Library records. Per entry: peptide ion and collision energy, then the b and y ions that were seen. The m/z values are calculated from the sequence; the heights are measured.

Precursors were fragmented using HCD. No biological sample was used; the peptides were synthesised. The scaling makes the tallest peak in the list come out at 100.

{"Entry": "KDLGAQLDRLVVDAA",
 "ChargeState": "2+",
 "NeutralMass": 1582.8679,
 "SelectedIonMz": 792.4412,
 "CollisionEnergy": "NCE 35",
 "masses": [244.129, 712.399, 605.351, 357.213, 499.275, 1227.669, 161.092, 555.817, 743.441, 485.272, 654.885, 1099.611, 971.552, 858.468, 747.917, 1170.648, 1340.753, 726.414, 276.119, 1209.695, 613.330, 414.235, 841.441, 375.187, 1110.627, 997.543, 486.280, 614.338, 1308.763, 1455.780, 474.256],
 "heights": [100, 65, 65, 54, 41, 40, 39, 37, 37, 24, 24, 23, 22, 17, 13, 13, 13, 13, 12, 12, 12, 12, 8, 8, 6, 6, 5, 4, 2, 1, 1],
 "ann": ["b2", "b13^2", "b11^2", "b3", "b9^2", "y12", "y2", "b10^2", "y7", "b5", "b12^2", "y10", "y9", "y8", "b14^2", "y11", "y13", "b7", "y3", "b11", "b6", "b4", "b8", "y4", "b10", "b9", "y9^2", "y12^2", "b12", "y14", "y5"]}

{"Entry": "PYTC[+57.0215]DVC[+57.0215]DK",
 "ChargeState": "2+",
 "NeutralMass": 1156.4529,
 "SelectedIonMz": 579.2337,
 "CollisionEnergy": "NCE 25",
 "masses": [897.344, 261.123, 261.123, 1060.407, 796.296, 521.239, 362.171, 422.170, 637.229, 636.266, 530.707, 147.113, 1011.355, 262.140, 449.176, 522.202, 736.297, 896.328, 398.652],
 "heights": [100, 40, 40, 34, 21, 15, 11, 11, 10, 8, 7, 6, 5, 5, 4, 3, 3, 2, 1],
 "ann": ["y7", "y4^2", "b2", "y8", "y6", "y4", "b3", "y3", "b5", "y5", "y8^2", "y1", "b8", "y2", "y7^2", "b4", "b6", "b7", "y6^2"]}

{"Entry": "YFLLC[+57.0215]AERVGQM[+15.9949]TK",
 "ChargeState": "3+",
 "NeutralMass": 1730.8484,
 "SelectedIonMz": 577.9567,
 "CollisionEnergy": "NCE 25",
 "masses": [711.366, 654.824, 784.900, 311.139, 598.282, 424.223, 518.266, 580.276, 482.748, 537.307, 527.263, 248.160, 147.113, 964.488, 418.226],
 "heights": [100, 37, 21, 21, 19, 5, 2, 1, 1, 1, 1, 1, 1, 1, 1],
 "ann": ["y12^2", "y11^2", "y13^2", "b2", "y10^2", "b3", "y9^2", "y5", "y8^2", "b4", "b8^2", "y2", "y1", "y8", "y7^2"]}

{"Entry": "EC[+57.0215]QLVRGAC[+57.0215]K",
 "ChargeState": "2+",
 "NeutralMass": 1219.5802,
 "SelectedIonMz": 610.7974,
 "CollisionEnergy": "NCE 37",
 "masses": [803.456, 931.514, 690.372, 591.303, 147.113, 307.143, 290.081, 546.276, 418.139, 435.202, 1074.482, 466.261, 1091.545, 531.223, 843.414, 378.181, 402.231],
 "heights": [100, 96, 83, 60, 54, 49, 41, 36, 21, 21, 20, 9, 9, 7, 7, 7, 6],
 "ann": ["y7", "y8", "y6", "y5", "y1", "y2", "b2", "y9^2", "b3", "y4", "b9", "y8^2", "y9", "b4", "b7", "y3", "y7^2"]}

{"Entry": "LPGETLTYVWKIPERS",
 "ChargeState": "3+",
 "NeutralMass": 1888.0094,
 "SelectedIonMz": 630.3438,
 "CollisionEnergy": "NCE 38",
 "masses": [488.246, 601.330, 915.505, 729.425, 1014.573, 1177.636, 1278.684, 262.151, 498.256, 211.144, 839.944, 458.256, 639.846, 712.388, 746.912, 696.388, 589.322, 391.194, 1391.768, 397.208, 244.627, 507.790, 811.433, 888.470, 611.340, 875.451, 106.050, 365.216, 268.166, 974.519, 1492.816],
 "heights": [100, 55, 47, 44, 17, 13, 13, 12, 9, 9, 8, 7, 6, 5, 5, 4, 4, 3, 3, 3, 3, 2, 2, 2, 2, 2, 2, 2, 2, 2, 1],
 "ann": ["y4", "y5", "y7", "y6", "y8", "y9", "y10", "y2", "b5", "b2", "y14^2", "y7^2", "y10^2", "b7", "y12^2", "y11^2", "y9^2", "y3", "y11", "b4", "y4^2", "y8^2", "y13^2", "y15^2", "b6", "b8", "y1", "y6^2", "b3", "b9", "y12"]}

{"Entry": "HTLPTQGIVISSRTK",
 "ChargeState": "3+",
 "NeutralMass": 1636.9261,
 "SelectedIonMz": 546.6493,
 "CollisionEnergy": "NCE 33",
 "masses": [691.410, 578.326, 790.478, 735.378, 368.193, 848.462, 147.113, 643.875, 960.584, 239.114, 352.198, 346.208, 491.294, 395.743, 947.531, 678.357, 550.298, 339.682, 700.417, 424.735, 903.562, 289.666, 480.795, 275.653, 225.129, 474.269, 750.941, 452.285, 1088.642],
 "heights": [100, 88, 81, 75, 37, 34, 25, 17, 16, 15, 13, 13, 13, 11, 11, 10, 10, 7, 6, 6, 6, 5, 4, 4, 4, 3, 3, 2, 2],
 "ann": ["y6", "y5", "y7", "b7", "b7^2", "b8", "y1", "y12^2", "y9", "b2", "b3", "y6^2", "y4", "y7^2", "b9", "b6", "b5", "b6^2", "y13^2", "b8^2", "y8", "y5^2", "y9^2", "b5^2", "b4^2", "b9^2", "y14^2", "y8^2", "y10"]}

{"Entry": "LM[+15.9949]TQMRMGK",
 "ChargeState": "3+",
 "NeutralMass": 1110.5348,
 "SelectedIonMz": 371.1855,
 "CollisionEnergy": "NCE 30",
 "masses": [622.316, 750.375, 147.113, 426.215, 335.175, 851.423, 491.276, 499.733, 375.691, 204.134, 362.174],
 "heights": [100, 78, 58, 45, 26, 24, 23, 21, 19, 16, 6],
 "ann": ["y5", "y6", "y1", "y7^2", "y3", "y7", "y4", "y8^2", "y6^2", "y2", "b3"]}

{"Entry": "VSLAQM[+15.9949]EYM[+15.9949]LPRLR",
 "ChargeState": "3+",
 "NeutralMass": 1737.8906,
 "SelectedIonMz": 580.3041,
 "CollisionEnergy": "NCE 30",
 "masses": [720.360, 684.842, 820.418, 620.812, 547.295, 776.902, 187.108, 175.119, 371.229, 482.773, 300.192, 499.287, 401.242, 271.182, 327.724],
 "heights": [100, 57, 50, 44, 42, 38, 26, 19, 13, 13, 9, 5, 3, 2, 1],
 "ann": ["y11^2", "y10^2", "y13^2", "y9^2", "y8^2", "y12^2", "b2", "y1", "b4", "y7^2", "b3", "b5", "y6^2", "y4^2", "y5^2"]}

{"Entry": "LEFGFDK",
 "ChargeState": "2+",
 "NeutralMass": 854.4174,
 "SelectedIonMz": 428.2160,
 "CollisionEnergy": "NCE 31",
 "masses": [613.298, 262.140, 466.230, 243.134, 742.341, 409.208, 147.113, 307.153],
 "heights": [100, 70, 54, 49, 32, 29, 28, 4],
 "ann": ["y5", "y2", "y4", "b2", "y6", "y3", "y1", "y5^2"]}

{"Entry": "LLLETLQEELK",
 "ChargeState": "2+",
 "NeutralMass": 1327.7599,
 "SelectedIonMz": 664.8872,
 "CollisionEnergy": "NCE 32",
 "masses": [227.175, 1102.599, 860.472, 989.515, 759.425, 646.341, 518.282, 340.259, 1215.683, 260.197, 147.113, 389.239, 551.803, 469.302, 570.350, 430.740, 380.216, 608.345],
 "heights": [100, 83, 61, 61, 20, 17, 14, 13, 10, 8, 8, 5, 3, 2, 2, 1, 1, 1],
 "ann": ["b2", "y9", "y7", "y8", "y6", "y5", "y4", "b3", "y10", "y2", "y1", "y3", "y9^2", "b4", "b5", "y7^2", "y6^2", "y10^2"]}

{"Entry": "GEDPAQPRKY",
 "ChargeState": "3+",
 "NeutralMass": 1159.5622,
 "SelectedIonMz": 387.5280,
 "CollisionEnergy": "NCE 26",
 "masses": [430.243, 487.756, 563.330, 187.071, 691.389, 762.426, 302.098, 381.716, 182.081, 282.169, 346.198, 310.176],
 "heights": [100, 53, 31, 26, 12, 12, 6, 6, 1, 1, 1, 1],
 "ann": ["y7^2", "y8^2", "y4", "b2", "y5", "y6", "b3", "y6^2", "y1", "y4^2", "y5^2", "y2"]}

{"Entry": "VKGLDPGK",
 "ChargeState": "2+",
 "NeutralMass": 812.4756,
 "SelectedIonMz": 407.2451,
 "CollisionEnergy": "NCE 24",
 "masses": [667.377, 586.320, 147.113, 228.171, 301.187, 513.303],
 "heights": [100, 31, 16, 9, 5, 4],
 "ann": ["b7", "y6", "y1", "b2", "y3", "b5"]}

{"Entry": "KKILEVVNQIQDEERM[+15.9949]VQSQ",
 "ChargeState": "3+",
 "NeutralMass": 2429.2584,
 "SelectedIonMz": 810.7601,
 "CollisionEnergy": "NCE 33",
 "masses": [234.108, 147.076, 129.102, 711.476, 526.827, 1052.646, 810.545, 612.408, 370.281, 257.197, 483.365, 1137.484, 924.588, 1035.057, 985.522, 1265.543, 1099.086, 462.797, 583.369, 362.167, 1165.730, 912.005, 1022.457, 893.415, 764.372, 1142.602, 405.776, 704.912, 647.398],
 "heights": [100, 93, 35, 33, 30, 24, 22, 21, 20, 17, 15, 14, 14, 14, 13, 12, 12, 11, 9, 8, 8, 8, 7, 6, 6, 5, 3, 3, 2],
 "ann": ["y2", "y1", "b2^2", "b6", "b9^2", "b9", "b7", "b5", "b3", "b2", "b4", "y9", "b8", "b17^2", "b16^2", "y10", "b18^2", "b8^2", "b10^2", "y3", "b10", "b15^2", "y8", "y7", "y6", "b19^2", "b7^2", "b12^2", "b11^2"]}